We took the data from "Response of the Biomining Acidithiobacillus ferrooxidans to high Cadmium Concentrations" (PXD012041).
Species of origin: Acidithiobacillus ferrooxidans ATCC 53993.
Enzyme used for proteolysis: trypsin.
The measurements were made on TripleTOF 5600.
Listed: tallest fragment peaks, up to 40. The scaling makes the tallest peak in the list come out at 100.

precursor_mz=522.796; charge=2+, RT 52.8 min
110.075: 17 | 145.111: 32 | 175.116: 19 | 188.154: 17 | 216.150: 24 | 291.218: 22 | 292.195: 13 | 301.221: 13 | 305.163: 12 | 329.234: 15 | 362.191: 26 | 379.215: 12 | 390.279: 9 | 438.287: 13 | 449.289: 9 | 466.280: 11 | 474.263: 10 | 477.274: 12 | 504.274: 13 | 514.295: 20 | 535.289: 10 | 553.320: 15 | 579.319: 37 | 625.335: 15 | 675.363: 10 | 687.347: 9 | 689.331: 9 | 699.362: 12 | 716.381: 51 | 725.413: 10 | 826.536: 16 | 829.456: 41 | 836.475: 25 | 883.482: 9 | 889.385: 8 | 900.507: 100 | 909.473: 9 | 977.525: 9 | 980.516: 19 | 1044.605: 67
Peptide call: (itraq4)-ALHSIGFR
Confidence: near certain
Mods: an iTRAQ 4-plex tag on the N-terminus | Elemental formula: C45[13C]3H77N14[15N]O11 | Calculated monoisotopic mass: 1043.5998 Da | Intensity explained: 46% | Bonds covered: 6 of 7 | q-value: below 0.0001 | Source protein: Small ribosomal subunit protein uS11 (rpsK, A0A2W1K8A7) | Residues: 101-108 | Observed mass: 1043.577 Da | Residues whose order the peaks leave open: G6-F7
Marked peaks: y1 (175.12); y3 (379.22); y5 (579.32); y6 (716.38); y7 (829.46); b1 (216.15); b2 (329.23); b3 (466.28); b4 (553.32); y2-17 (305.16); y6-17 (699.36); a1 (188.15); a3 (438.29); p-17(2+) (514.30); p (1044.61)